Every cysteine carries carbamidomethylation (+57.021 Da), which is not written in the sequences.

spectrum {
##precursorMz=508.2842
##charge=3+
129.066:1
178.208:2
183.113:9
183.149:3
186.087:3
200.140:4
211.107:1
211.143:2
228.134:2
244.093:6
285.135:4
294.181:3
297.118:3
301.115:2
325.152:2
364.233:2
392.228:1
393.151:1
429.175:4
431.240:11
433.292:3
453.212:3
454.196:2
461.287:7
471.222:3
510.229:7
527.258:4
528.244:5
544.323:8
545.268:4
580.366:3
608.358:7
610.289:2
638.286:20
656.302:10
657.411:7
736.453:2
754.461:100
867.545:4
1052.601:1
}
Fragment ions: y2 +FK 294.181, y3 +H 431.240, y4 +L 544.323, y5 +L 657.411, y6 +P 754.461, y7 +I 867.545, b2 +QV 228.134, b4 +NE 471.222, b5 +G 528.244, b6 +Q 656.302, b2-NH3 211.107, b3-NH3 325.152, b4-H2O 453.212, b4-NH3 454.196, b5-H2O 510.229, b6-H2O 638.286, a2 200.140, int(IP-CO) 183.149, int(GQ) 186.087, int(IP) 211.143, int(NE) 244.093, int(HF) 285.135, int(NEG) 301.115, int(LLH) 364.233, int(NEGQ) 429.175, int(PLLH) 461.287, int(PLLHF) 608.358
Match: QVNEGQIPLLHFK
Certainty: confident
Modifications: none
Calculated mass: 1521.8304 Da
Precursor error: +0.3 ppm
Share of listed intensity explained: 86%
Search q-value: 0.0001
Source protein: BRCA2-interacting transcriptional repressor EMSY (LOC113493186, A0A7E5VEX5)
Position in protein: 560-572
Species: Trichoplusia ni
Stretches of unproven order: Q1-V2, N3-E4, F12-K13

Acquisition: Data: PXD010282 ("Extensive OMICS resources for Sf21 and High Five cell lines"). The study's record names Spodoptera frugiperda and Trichoplusia ni. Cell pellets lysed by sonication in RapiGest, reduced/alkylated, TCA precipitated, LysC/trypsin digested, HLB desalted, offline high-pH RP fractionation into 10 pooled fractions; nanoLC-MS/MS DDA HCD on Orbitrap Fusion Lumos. The sample: strain: High Five; material: cells; extract: tryptic peptides, high pH reversed-phase prefractionated; method: MaxQuant Andromeda peak list, HCD FTMS. Digest: trypsin. Peaks come from MaxQuant's processed lists, in which most multiply charged fragments are given as 1+.